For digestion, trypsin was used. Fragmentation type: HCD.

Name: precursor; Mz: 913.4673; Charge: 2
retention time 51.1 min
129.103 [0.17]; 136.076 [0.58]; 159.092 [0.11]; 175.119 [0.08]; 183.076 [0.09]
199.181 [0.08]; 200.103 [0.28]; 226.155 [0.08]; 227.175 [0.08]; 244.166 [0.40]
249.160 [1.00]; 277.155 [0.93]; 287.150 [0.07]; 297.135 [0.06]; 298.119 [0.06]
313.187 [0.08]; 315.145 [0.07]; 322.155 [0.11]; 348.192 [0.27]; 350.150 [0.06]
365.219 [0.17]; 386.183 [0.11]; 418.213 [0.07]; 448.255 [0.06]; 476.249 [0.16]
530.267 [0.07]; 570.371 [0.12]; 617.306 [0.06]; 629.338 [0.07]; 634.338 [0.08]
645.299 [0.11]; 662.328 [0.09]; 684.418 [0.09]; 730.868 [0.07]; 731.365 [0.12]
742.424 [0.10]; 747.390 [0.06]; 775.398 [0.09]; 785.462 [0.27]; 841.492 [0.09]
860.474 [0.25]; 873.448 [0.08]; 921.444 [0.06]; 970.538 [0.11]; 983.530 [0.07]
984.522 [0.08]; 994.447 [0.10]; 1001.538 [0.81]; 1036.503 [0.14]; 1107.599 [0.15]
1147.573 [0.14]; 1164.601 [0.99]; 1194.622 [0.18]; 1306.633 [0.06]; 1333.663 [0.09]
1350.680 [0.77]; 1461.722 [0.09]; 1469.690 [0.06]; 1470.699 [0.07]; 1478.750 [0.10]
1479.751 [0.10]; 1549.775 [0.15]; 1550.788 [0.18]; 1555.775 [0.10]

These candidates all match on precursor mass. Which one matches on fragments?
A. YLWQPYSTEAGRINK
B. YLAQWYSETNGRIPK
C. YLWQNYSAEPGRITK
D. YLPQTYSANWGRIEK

Answer: B

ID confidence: firm
Peak assignments: [(244.17, "y2"), (570.37, "y5"), (684.42, "y6"), (785.46, "y7"), (1001.54, "y9"), (1164.60, "y10"), (1350.68, "y11"), (1478.75, "y12"), (1549.78, "y13"), (775.40, "y13++"), (277.16, "b2"), (348.19, "b3"), (476.25, "b4"), (662.33, "b5"), (1469.69, "b12"), (129.10, "y1-H2O"), (226.16, "y2-H2O"), (983.53, "y9-H2O"), (1147.57, "y10-NH3"), (1333.66, "y11-NH3"), (1461.72, "y12-NH3"), (730.87, "y12-H2O++"), (731.37, "y12-NH3++"), (645.30, "b5-NH3"), (249.16, "a2"), (448.26, "a4"), (634.34, "a5"), (200.10, "int. AQ"), (287.15, "int. QW-CO"), (313.19, "int. LAQ"), (315.15, "int. QW"), (322.16, "int. WY-CO"), (350.15, "int. WY"), (386.18, "int. AQW"), (136.08, "imm Y"), (159.09, "imm W"), (1470.70, "b12 M+1"), (1479.75, "y12 M+1"), (1550.79, "y13 M+1")]